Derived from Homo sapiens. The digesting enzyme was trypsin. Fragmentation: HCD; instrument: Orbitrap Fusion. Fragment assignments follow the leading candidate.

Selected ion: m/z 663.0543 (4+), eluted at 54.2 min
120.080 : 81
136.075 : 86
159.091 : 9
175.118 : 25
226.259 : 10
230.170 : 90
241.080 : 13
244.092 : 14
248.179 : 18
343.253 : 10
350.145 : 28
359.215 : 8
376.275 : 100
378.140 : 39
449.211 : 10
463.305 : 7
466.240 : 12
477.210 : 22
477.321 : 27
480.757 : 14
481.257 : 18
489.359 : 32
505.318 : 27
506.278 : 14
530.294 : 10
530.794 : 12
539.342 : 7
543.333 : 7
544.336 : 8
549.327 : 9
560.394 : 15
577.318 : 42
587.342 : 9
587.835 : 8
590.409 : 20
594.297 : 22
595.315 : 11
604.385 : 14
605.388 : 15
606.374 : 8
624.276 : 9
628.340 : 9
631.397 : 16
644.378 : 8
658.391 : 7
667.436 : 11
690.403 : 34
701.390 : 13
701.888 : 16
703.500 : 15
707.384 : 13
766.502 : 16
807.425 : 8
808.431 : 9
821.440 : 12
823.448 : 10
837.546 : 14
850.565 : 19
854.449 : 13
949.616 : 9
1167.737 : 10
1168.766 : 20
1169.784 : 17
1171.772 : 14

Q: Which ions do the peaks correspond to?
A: {"175.118": "y1 +R", "466.240": "y3 +QY", "594.297": "y4 +Q", "707.384": "y5 +L", "854.449": "y6 +F", "359.215": "b1 +(tmt)-E", "506.278": "b2 +F", "577.318": "b3 +A", "690.403": "b4 +I", "821.440": "b5 +M", "449.211": "y3-NH3", "549.327": "a3", "120.080": "F immonium", "136.075": "Y immonium", "230.170": "intact tag"}

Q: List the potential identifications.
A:
  (tmt)-EFAIMNEDQDDEEFLQQYR (confidence 99%)